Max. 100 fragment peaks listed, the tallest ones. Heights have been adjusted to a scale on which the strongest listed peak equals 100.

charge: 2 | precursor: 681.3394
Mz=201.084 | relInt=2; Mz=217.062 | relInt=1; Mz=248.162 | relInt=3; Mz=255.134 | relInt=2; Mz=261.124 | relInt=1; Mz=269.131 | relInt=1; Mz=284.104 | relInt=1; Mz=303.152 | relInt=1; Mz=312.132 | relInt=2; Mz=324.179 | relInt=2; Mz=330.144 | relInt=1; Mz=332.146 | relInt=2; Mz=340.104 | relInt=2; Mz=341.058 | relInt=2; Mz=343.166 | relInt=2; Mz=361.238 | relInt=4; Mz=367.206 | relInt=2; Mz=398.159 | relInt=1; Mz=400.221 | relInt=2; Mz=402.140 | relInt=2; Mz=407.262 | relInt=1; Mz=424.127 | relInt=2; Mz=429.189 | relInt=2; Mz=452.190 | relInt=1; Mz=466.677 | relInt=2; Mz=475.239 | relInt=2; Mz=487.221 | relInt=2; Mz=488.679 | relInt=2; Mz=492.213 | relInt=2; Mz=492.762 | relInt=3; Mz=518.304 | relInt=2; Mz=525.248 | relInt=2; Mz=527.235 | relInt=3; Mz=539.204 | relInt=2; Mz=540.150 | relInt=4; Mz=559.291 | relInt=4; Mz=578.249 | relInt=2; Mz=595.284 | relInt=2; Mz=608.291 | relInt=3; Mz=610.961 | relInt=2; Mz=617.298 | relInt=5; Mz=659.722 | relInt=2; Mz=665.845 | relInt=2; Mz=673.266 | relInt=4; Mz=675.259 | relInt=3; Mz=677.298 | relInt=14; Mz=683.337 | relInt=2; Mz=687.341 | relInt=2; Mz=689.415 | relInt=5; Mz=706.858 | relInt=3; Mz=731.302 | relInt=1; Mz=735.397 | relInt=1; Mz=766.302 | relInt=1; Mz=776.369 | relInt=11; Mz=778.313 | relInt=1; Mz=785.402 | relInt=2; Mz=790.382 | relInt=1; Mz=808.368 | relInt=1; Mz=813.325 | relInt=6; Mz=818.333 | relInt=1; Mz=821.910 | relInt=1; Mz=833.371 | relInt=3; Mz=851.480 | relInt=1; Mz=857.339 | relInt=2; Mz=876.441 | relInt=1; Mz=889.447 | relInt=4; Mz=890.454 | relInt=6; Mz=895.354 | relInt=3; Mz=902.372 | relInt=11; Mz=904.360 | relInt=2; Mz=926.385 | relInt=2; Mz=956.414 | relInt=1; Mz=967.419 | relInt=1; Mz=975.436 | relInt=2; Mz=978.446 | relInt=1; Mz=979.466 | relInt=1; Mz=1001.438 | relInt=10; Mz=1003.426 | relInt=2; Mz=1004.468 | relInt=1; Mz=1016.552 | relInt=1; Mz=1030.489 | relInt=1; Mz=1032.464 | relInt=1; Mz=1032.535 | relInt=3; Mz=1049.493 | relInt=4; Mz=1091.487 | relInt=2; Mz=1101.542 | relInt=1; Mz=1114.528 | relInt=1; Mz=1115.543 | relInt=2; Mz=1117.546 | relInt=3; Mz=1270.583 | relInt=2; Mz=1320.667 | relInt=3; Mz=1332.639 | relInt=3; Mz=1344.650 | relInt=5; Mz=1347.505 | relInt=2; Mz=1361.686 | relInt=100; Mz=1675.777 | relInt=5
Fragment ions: {"y2 +TK": 248.162, "y3 +I": 361.238, "y7": 689.415, "y10 +PMD": 1032.535, "b2 +M(ox)S(-h2o)": 217.062, "b3 +I": 330.144, "b6 +PMD": 673.266, "b9 +GTA": 902.372, "b10 +V": 1001.438, "b11 +I": 1114.528, "b3-18": 312.132, "b8-18": 813.325}
Ranked matches:
* M(ox)S(-h2o)IPMDGTAVITK	outside chance, 35%
* anything else	favoured, 65%
Measured neutral mass: 1360.664 Da

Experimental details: The specimen is from Mus musculus. The study asks how loss of the transmembrane protein TMEM232 causes immotile, malformed sperm and male infertility in mice. Sperm from caudal epididymides of three Tmem232 knockout and three wild-type adult mice were compared by TMT-labelled quantitative proteomics. The peptides come from proteins digested with trypsin. Recorded on timsTOF Pro. Where isotope peaks gave a fragment's charge, it was converted to its singly charged m/z.